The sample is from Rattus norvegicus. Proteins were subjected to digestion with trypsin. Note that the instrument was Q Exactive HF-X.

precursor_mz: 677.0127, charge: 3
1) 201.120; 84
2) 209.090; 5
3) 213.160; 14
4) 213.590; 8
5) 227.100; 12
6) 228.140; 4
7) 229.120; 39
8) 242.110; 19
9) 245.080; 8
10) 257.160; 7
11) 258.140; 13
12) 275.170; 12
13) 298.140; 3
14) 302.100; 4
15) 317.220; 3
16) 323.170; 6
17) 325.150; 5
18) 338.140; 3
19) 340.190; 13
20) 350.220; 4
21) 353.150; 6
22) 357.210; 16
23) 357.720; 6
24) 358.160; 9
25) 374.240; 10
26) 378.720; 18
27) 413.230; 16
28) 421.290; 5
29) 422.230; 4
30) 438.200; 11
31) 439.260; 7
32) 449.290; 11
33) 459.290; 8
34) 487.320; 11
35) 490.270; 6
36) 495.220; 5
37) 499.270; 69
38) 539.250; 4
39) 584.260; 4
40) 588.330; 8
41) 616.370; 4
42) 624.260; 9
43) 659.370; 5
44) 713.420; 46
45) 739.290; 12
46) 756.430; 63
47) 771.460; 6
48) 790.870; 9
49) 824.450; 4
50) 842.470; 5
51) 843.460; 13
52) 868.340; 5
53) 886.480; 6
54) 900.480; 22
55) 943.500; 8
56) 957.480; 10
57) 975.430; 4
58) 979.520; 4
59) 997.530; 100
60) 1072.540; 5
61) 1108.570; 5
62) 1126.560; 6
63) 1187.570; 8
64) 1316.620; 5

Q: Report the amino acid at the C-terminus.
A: Lysine, written K.

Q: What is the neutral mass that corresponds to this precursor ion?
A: Computed: 2028.016 Da. Method: (m/z − 1.00728) × 3.

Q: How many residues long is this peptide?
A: A total of 18 residues.

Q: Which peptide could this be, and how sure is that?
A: VLVHPPQDGEDEPELVQK (firm, 99%)

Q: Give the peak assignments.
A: b(2) (213.160), y(2)-H2O (257.160), y(2)-NH3 (258.140), y(2) (275.170), internal DGE (302.100), internal PPQ (323.170), internal LVH (350.220), y(6)^2+ (357.210), y(3) (374.240), a(4) (421.290), internal PPQD (438.200), b(4) (449.290), y(4) (487.320), internal PPQDG (495.220), y(5) (616.370), internal PPQDGE (624.260), y(6) (713.420), b(7) (771.460), y(14)^2+ (790.870), y(7)-H2O (824.450), y(7) (842.470), b(8) (886.480), b(9) (943.500), y(8) (957.480), b(10) (1072.540), b(11) (1187.570), b(12) (1316.620)

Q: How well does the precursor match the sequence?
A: Theoretical m/z 677.0127; mass error -0.1 ppm.

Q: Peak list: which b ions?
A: b2, b4, b7, b8, b9, b10, b11 and b12.

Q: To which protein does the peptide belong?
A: ATP-dependent Clp protease proteolytic subunit (Clpp, A6KQT9), residues 301 to 318.